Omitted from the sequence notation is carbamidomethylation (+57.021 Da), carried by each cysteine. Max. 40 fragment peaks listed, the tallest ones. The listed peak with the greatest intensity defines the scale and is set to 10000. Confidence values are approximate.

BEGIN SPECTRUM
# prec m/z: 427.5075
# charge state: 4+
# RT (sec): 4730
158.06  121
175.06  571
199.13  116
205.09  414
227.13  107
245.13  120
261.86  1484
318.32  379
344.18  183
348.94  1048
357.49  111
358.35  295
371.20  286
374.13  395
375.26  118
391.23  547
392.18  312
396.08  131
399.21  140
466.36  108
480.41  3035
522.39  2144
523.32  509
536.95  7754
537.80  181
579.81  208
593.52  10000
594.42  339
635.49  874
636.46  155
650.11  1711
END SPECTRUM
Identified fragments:
y1 +R: 175.06
y3²⁺ +FS: 205.09
y4 +L: 522.39
y5 +L: 635.49
y5²⁺: 318.32
b3 +RVD: 371.20
b8²⁺: 480.41
b9²⁺ +I: 536.95
b9³⁺: 358.35
b10²⁺ +L: 593.52
b11²⁺ +L: 650.11
y3-H2O: 391.23
y4²⁺ or y2: 261.86
y4 M+1: 523.32
y5 M+1: 636.46
Candidates:
* RVDPLHQLILLFSR [99%]
Chemical formula: C79H131N23O19 | Monoisotopic mass: 1705.9992 Da | Error: +1.0 ppm | Order not fixed by the main ion series: R1-D3, P4-L8, F12-S13

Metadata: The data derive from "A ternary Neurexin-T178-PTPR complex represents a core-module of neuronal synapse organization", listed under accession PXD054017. The study's record names Mus musculus and Rattus norvegicus. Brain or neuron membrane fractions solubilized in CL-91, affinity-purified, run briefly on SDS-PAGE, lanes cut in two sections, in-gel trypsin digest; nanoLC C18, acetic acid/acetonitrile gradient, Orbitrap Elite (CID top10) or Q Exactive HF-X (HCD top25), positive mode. The sample: material: brain membrane fraction; treatment: affinity purification with anti-GBRG2; method: Orbitrap Elite, CID top10. Digest: trypsin. Fragment tolerance: 0.5 m/z.